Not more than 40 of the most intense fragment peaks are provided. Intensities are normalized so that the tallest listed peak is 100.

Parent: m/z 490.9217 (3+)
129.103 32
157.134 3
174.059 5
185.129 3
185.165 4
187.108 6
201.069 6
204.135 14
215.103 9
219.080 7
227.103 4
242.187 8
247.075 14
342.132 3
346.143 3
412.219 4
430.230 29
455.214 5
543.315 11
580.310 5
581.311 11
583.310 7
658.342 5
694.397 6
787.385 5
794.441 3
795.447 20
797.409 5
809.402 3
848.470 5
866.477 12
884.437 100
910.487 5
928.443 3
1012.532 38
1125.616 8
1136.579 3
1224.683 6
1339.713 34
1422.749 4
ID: MDVIKPEDLPEGK 0.99
Molecular formula: C64H107N15O22S
Calculated mass: 1469.7436 Da
Precursor mass error: -0.2 ppm
Backbone bonds with an ion: 10 of 12
Neutral mass: 1469.743 Da
Stretches of unproven order: P10-E11, G12-K13
Explained peaks: y8 (884.437) | y9 (1012.532) | y12 (1339.713) | y1-H2O (129.103) | y4 (430.230) | b2 (247.075) | y2 (204.135) | y5 (543.315) | internal DV (215.103) | internal IK (242.187) | y10 (1125.616) | a2 (219.080) | y2-NH3 (187.108) | y11 (1224.683) | y6 (658.342) | internal PEDL (455.214) | y7 (787.385) | y4-H2O (412.219) | internal PE (227.103) | b3 (346.143) | b8 (928.443) | internal PED (342.132)

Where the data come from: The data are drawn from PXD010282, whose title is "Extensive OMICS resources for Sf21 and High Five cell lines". The study's record names Spodoptera frugiperda and Trichoplusia ni. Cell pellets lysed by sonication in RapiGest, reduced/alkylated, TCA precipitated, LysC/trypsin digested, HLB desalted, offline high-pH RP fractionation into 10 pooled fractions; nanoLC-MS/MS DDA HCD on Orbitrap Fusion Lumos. Conditions of this sample: strain: High Five; material: cells; extract: tryptic peptides, high pH reversed-phase prefractionated; method: MaxQuant Andromeda peak list, HCD FTMS. Digestion was done with trypsin. These are deconvoluted peaks, so an ion of higher charge, the precursor included, can appear at its 1+ m/z.